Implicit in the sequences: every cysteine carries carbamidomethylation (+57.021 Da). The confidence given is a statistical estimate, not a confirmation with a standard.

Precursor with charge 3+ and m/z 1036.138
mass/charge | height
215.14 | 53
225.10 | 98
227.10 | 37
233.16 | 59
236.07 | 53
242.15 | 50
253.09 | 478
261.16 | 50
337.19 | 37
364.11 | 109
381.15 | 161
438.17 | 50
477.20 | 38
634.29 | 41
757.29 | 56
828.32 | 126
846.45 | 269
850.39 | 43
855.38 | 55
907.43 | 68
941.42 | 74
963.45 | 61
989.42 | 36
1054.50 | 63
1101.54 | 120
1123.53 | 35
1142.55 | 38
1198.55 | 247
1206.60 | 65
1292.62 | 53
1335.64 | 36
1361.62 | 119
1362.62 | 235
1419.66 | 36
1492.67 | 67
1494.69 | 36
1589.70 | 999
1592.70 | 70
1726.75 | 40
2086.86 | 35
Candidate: DHQGPVWSLSWSHPMYGSLLASCGYDR, very strong
Mods: only the fixed ones
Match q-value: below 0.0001
Fragment annotation: 1589.70: y14; 253.09: b2; 1198.55: y11; 1362.62: b12-H2O; 381.15: b3; 828.32: y7; 1361.62: y12; 225.10: a2; 941.42: y8; 1492.67: y13; 1054.50: y9; 757.29: y6; 855.38: y15-NH3++; 438.17: b4; 634.29: b6; 1726.75: y15; 1123.53: y10-H2O

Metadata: Organism: Schistosoma mansoni. Protein digestion was performed with trypsin.